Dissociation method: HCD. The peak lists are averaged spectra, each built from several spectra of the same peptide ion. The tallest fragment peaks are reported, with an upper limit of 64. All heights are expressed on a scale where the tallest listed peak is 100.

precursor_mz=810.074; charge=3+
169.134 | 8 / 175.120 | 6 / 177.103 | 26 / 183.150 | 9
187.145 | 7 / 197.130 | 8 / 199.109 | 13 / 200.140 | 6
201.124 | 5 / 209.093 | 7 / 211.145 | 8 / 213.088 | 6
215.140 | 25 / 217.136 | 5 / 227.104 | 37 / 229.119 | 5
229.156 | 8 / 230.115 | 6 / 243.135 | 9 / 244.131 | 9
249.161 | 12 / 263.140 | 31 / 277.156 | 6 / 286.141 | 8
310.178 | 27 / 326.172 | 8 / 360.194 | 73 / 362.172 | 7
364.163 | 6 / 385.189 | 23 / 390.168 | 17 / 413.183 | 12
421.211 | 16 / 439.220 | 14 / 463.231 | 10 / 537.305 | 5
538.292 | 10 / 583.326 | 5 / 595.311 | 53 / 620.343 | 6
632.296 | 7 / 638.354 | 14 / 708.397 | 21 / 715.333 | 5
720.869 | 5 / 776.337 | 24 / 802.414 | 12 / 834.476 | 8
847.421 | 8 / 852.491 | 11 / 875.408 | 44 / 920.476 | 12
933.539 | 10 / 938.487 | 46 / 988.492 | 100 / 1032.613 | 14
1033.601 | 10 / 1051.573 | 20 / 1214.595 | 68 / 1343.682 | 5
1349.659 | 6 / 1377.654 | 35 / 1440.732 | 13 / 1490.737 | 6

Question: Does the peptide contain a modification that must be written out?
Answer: Yes. Mods: cyclisation to pyroglutamate on Q1.

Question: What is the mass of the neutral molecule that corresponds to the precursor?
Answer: The expression (m/z − 1.00728) × 3 evaluates to 2427.200 Da.

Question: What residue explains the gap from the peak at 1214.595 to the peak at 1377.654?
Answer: Gap 163.059: tyrosine (Y), residue mass 163.063.

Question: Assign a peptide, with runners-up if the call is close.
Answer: Q[Gln->pyro-Glu]PGFPEHVLPEYLETLGVEYK
How sure: 99%

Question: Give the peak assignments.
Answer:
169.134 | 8 [?] / 175.120 | 6 [?] / 177.103 | 26 [?] / 183.150 | 9 [int. LP-CO]
187.145 | 7 [int. TL-CO] / 197.130 | 8 [int. TL-H2O] / 199.109 | 13 [int. PE-CO] / 200.140 | 6 [?]
201.124 | 5 [int. VE-CO] / 209.093 | 7 [b2] / 211.145 | 8 [int. LP] / 213.088 | 6 [?]
215.140 | 25 [int. TL] / 217.136 | 5 [?] / 227.104 | 37 [int. PE] / 229.119 | 5 [int. VE]
229.156 | 8 [?] / 230.115 | 6 [?] / 243.135 | 9 [int. LE] / 244.131 | 9 [?]
249.161 | 12 [int. YL-CO] / 263.140 | 31 [?] / 277.156 | 6 [int. YL] / 286.141 | 8 [int. GVE]
310.178 | 27 [y2] / 326.172 | 8 [?] / 360.194 | 73 [?] / 362.172 | 7 [?]
364.163 | 6 [int. PEH] / 385.189 | 23 [a4] / 390.168 | 17 [int. PEY] / 413.183 | 12 [b4]
421.211 | 16 [y3-H2O] / 439.220 | 14 [y3] / 463.231 | 10 [int. PEHV] / 537.305 | 5 [?]
538.292 | 10 [y4] / 583.326 | 5 [?] / 595.311 | 53 [y5] / 620.343 | 6 [?]
632.296 | 7 [int. PEYLE] / 638.354 | 14 [?] / 708.397 | 21 [y6] / 715.333 | 5 [?]
720.869 | 5 [y12++] / 776.337 | 24 [b7] / 802.414 | 12 [?] / 834.476 | 8 [?]
847.421 | 8 [a8] / 852.491 | 11 [?] / 875.408 | 44 [b8] / 920.476 | 12 [y8-H2O]
933.539 | 10 [?] / 938.487 | 46 [y8] / 988.492 | 100 [b9] / 1032.613 | 14 [?]
1033.601 | 10 [?] / 1051.573 | 20 [y9] / 1214.595 | 68 [b11] / 1343.682 | 5 [y11]
1349.659 | 6 [a12] / 1377.654 | 35 [b12] / 1440.732 | 13 [y12] / 1490.737 | 6 [b13]

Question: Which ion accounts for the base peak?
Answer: At m/z 988.492: b9, corresponding to the first 9 residues (QPGFPEHVL), charge 1+.

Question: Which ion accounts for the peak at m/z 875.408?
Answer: The ion b8 accounts for m/z 875.408: the first 8 residues (QPGFPEHV), charge 1+.